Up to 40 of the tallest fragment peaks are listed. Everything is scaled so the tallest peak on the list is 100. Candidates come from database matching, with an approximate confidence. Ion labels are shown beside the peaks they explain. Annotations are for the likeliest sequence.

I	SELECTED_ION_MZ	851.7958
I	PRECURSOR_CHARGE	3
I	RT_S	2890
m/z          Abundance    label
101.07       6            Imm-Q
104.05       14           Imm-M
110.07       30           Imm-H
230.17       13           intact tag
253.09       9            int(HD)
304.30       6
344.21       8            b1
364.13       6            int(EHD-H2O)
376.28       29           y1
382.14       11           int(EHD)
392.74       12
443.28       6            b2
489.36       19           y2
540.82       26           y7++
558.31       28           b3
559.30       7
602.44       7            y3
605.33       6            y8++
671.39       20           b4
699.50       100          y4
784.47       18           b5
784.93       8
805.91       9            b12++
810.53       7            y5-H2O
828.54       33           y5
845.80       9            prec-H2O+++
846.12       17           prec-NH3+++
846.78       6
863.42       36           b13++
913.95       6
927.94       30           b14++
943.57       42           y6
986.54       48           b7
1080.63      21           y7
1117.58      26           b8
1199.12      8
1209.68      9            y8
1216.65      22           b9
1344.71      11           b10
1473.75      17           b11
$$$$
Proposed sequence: [TMT6plex]-NVDLLSDMVQEHDEPILK[TMT6plex]
Probability: 99%
Other contenders: none
Modifications: a TMT 6/10/11-plex tag on the N-terminus and a TMT 6/10/11-plex tag on K18
Chemical formula: C106[13C]8H187N25[15N]2O36S
Bond coverage: 16 of 17
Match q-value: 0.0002
Order not fixed by the main ion series: S6-D7

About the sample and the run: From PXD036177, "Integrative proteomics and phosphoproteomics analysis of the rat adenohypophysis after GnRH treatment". In terms of species, the sample is from Rattus norvegicus. Sample details: material: adenohypophysis; multiplexed conditions: negative control and GnRH (gonadorelin) treated. The sample was digested using trypsin. The instrument was Q Exactive HF, and the fragmentation method was HCD.